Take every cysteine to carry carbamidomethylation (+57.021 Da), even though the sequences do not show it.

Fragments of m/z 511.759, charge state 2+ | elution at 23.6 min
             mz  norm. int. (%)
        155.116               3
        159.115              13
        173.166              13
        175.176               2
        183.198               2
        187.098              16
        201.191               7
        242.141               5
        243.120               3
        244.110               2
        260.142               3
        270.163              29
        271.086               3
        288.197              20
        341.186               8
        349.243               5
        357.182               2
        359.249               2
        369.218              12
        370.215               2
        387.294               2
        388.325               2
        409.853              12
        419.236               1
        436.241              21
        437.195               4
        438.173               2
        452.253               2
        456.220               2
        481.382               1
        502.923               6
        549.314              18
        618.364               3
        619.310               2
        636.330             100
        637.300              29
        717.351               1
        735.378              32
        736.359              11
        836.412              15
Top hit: DATVSLSSSR [tentative]
Assigned peaks:
- 636.330: y6
- 619.310: y6-NH3

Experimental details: Conditions of this sample: run type: standard. Fragment ions were generated by HCD. Material: synthetic peptides.